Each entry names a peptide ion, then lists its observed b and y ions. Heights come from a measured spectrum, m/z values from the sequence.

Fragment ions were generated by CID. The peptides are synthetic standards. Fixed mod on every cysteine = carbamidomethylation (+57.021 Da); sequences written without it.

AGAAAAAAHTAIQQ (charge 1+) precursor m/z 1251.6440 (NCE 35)
388.2191 / 1 y3
413.2143 / 11 b6
459.2562 / 5 y4
484.2514 / 32 b7
555.2885 / 45 b8
560.3038 / 12 y5
692.3475 / 231 b9
697.3628 / 181 y6
768.3999 / 83 y7
793.3951 / 328 b10
839.4370 / 57 y8
864.4323 / 436 b11
910.4741 / 56 y9
977.5163 / 1000 b12
981.5112 / 44 y10
1052.5483 / 39 y11
1105.5748 / 890 b13
1123.5854 / 66 y12
1180.6069 / 7 y13

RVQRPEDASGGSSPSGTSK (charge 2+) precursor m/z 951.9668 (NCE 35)
392.2140 / 24 y4
404.1958 / 41 y9²⁺
476.2225 / 16 y11²⁺
540.3365 / 112 b4
576.2988 / 99 y6
577.2891 / 22 b11²⁺
637.3893 / 23 b5
663.3308 / 56 y7
756.3635 / 17 b15²⁺
760.3528 / 23 y16²⁺
766.4318 / 141 b6
784.8742 / 48 b16²⁺
807.3843 / 64 y9
835.3981 / 128 b17²⁺
864.4058 / 427 y10
873.9163 / 68 y18²⁺
881.4588 / 880 b7
1022.4749 / 1000 y12
1039.5280 / 27 b9
1137.5018 / 183 y13
1327.6349 / 17 b13
1363.5972 / 33 y15

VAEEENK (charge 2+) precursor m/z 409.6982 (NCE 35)
147.1128 / 8 y1
171.1128 / 396 b2
260.1241 / 9 y4²⁺
261.1557 / 114 y2
300.1554 / 105 b3
324.6454 / 28 y5²⁺
429.1980 / 38 b4
519.2409 / 119 y4
558.2406 / 18 b5
648.2835 / 1000 y5
719.3206 / 262 y6

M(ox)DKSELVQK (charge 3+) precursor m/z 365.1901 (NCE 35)
138.0893 / 16 y2²⁺
147.1128 / 177 y1
187.6235 / 110 y3²⁺
196.0859 / 3 b3²⁺
239.6019 / 69 b4²⁺
244.1656 / 277 y4²⁺
263.0696 / 43 b2
275.1714 / 185 y2
304.1232 / 193 b5²⁺
360.6653 / 78 b6²⁺
374.2398 / 680 y3
391.1646 / 116 b3
410.1995 / 178 b7²⁺
416.2504 / 131 y7²⁺
473.7638 / 1000 y8²⁺
474.2288 / 1000 b8²⁺
478.1966 / 41 b4
487.3239 / 367 y4
607.2392 / 204 b5
616.3665 / 43 y5
703.3985 / 61 y6
720.3232 / 105 b6
819.3917 / 21 b7

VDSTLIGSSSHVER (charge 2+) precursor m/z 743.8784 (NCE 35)
215.1026 / 4 b2
302.1347 / 19 b3
304.1616 / 37 y2
401.1961 / 8 y7²⁺
403.1823 / 42 b4
403.2299 / 42 y3
429.7068 / 9 y8²⁺
486.2489 / 26 y9²⁺
516.2664 / 100 b5
540.2889 / 54 y4
542.7671 / 33 b11²⁺
542.7909 / 33 y10²⁺
593.3148 / 73 y11²⁺
627.3209 / 125 y5
629.3505 / 79 b6
636.8307 / 282 y12²⁺
686.3719 / 27 b7
694.3442 / 51 y13²⁺
714.3529 / 106 y6
773.4039 / 10 b8
801.3849 / 167 y7
858.4064 / 1000 y8
860.4360 / 15 b9
947.4680 / 4 b10
971.4905 / 499 y9
1084.5270 / 111 b11
1084.5746 / 111 y10
1183.5953 / 50 b12
1185.6222 / 8 y11
1272.6543 / 11 y12
1312.6379 / 44 b13
1387.6812 / 1 y13

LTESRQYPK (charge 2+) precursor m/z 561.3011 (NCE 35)
215.1390 / 48 b2
244.1656 / 352 y2
294.1610 / 4 b5²⁺
344.1816 / 6 b3
358.1903 / 11 b6²⁺
389.7140 / 307 y6²⁺
407.2289 / 70 y3
439.7220 / 28 b7²⁺
454.2352 / 209 y7²⁺
488.2484 / 49 b8²⁺
504.7591 / 265 y8²⁺
535.2875 / 66 y4
587.3148 / 56 b5
691.3886 / 36 y5
715.3734 / 103 b6
778.4206 / 199 y6
878.4366 / 1000 b7
907.4632 / 197 y7
975.4894 / 6 b8
1008.5109 / 50 y8

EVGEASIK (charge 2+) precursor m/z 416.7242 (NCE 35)
147.1128 / 334 y1
209.6366 / 5 y4²⁺
229.1183 / 158 b2
260.1969 / 686 y2
274.1579 / 25 y5²⁺
286.1397 / 10 b3
302.6687 / 290 y6²⁺
347.2289 / 985 y3
352.2029 / 16 y7²⁺
415.1823 / 2 b4
418.2660 / 16 y4
486.2195 / 6 b5
547.3086 / 89 y5
573.2515 / 13 b6
604.3301 / 1000 y6
686.3356 / 10 b7
703.3985 / 12 y7

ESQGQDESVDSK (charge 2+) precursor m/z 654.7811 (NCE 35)
217.0819 / 1 b2
234.1448 / 83 y2
345.1405 / 16 b3
349.1718 / 173 y3
390.1745 / 20 y7²⁺
402.1619 / 2 b4
448.2402 / 52 y4
454.2038 / 44 y8²⁺
530.2205 / 81 b5
535.2722 / 216 y5
546.7438 / 142 y10²⁺
590.2598 / 31 y11²⁺
645.2474 / 1000 b6
664.3148 / 53 y6
774.2900 / 26 b7
779.3417 / 262 y7
861.3221 / 11 b8
907.4003 / 164 y8
960.3905 / 42 b9
964.4218 / 271 y9
1075.4175 / 60 b10
1092.4803 / 6 y10
1162.4495 / 13 b11
1179.5125 / 13 y11

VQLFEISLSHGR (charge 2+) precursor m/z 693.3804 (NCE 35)
228.1343 / 231 b2
232.1404 / 65 y2
328.6774 / 9 y6²⁺
341.2183 / 241 b3
369.1993 / 193 y3
385.2194 / 10 y7²⁺
449.7407 / 29 y8²⁺
456.2314 / 549 y4
488.2867 / 65 b4
523.2749 / 156 y9²⁺
569.3154 / 288 y5
577.8138 / 14 b10²⁺
579.8170 / 714 y10²⁺
606.3246 / 17 b11²⁺
617.3293 / 139 b5
643.8462 / 219 y11²⁺
656.3475 / 1000 y6
730.4134 / 112 b6
769.4315 / 641 y7
817.4454 / 51 b7
898.4741 / 636 y8
930.5295 / 59 b8
1017.5615 / 20 b9
1045.5425 / 758 y9
1154.6205 / 70 b10
1158.6266 / 712 y10
1211.6418 / 46 b11

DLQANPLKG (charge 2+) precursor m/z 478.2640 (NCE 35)
204.1343 / 215 y2
207.6392 / 2 y4²⁺
229.1183 / 300 b2
264.6606 / 3 y5²⁺
300.1792 / 4 y6²⁺
317.2183 / 24 y3
357.1768 / 253 b3
364.2085 / 313 y7²⁺
414.2711 / 465 y4
420.7505 / 51 y8²⁺
428.2140 / 235 b4
440.7480 / 427 b8²⁺
528.3140 / 248 y5
542.2569 / 522 b5
599.3511 / 771 y6
639.3097 / 32 b6
727.4097 / 653 y7
752.3937 / 1000 b7
840.4938 / 1 y8
880.4887 / 5 b8

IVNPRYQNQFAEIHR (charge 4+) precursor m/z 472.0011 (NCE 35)
142.4255 / 3 y3³⁺
175.1190 / 46 y1
185.4397 / 388 y4³⁺
209.1187 / 7 y5³⁺
213.1346 / 390 y3²⁺
213.1598 / 390 b2
258.1415 / 13 y6³⁺
277.6559 / 16 y4²⁺
312.1779 / 56 y2
313.1745 / 44 y5²⁺
327.2027 / 119 b3
372.2136 / 40 b6²⁺
381.5282 / 53 y9³⁺
424.2554 / 36 b4
425.2619 / 111 y3
435.8827 / 26 y10³⁺
436.2429 / 26 b7²⁺
450.7379 / 1000 y7²⁺
487.9164 / 23 y11³⁺
493.2643 / 24 b8²⁺
507.7594 / 40 y8²⁺
554.3045 / 141 y4
557.2936 / 135 b9²⁺
580.3566 / 35 b5
591.3044 / 431 y14³⁺
625.3416 / 170 y5
630.8278 / 68 b10²⁺
653.3204 / 23 y10²⁺
666.3464 / 40 b11²⁺
730.8677 / 72 b12²⁺
731.3709 / 44 y11²⁺
743.4199 / 12 b6
772.4100 / 82 y6
779.8973 / 53 y12²⁺
787.4097 / 25 b13²⁺
871.4785 / 3 b7
886.4530 / 1 y14²⁺
900.4686 / 4 y7
985.5214 / 1 b8
1014.5115 / 4 y8
1113.5800 / 1 b9

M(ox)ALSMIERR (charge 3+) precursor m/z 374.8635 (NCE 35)
166.1137 / 118 y2²⁺
175.1190 / 743 y1
219.0798 / 116 b2
230.6350 / 39 y3²⁺
287.1770 / 162 y4²⁺
331.2201 / 157 y2
332.1638 / 186 b3
352.6972 / 129 y5²⁺
396.2133 / 692 y6²⁺
419.1959 / 6 b4
452.7553 / 940 y7²⁺
474.7357 / 248 b8²⁺
488.2738 / 1000 y8²⁺
550.2364 / 7 b5
573.3467 / 11 y4
663.3204 / 5 b6
704.3872 / 3 y5
792.3630 / 28 b7

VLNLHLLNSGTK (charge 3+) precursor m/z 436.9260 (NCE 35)
147.1128 / 1 y1
213.1598 / 792 b2
253.6321 / 17 y5²⁺
289.1765 / 42 b5²⁺
305.1819 / 15 y3
310.1741 / 9 y6²⁺
327.2027 / 59 b3
345.7185 / 63 b6²⁺
366.7162 / 27 y7²⁺
392.2140 / 44 y4
402.2605 / 168 b7²⁺
435.2456 / 1 y8²⁺
440.2867 / 1 b4
459.2820 / 34 b8²⁺
491.7876 / 81 y9²⁺
502.7980 / 32 b9²⁺
506.2569 / 75 y5
531.3087 / 131 b10²⁺
548.8091 / 1000 y10²⁺
577.3456 / 48 b5
605.3511 / 530 y11²⁺
619.3409 / 28 y6
690.4297 / 34 b6
732.4250 / 26 y7
803.5138 / 23 b7
869.4839 / 4 y8
917.5567 / 2 b8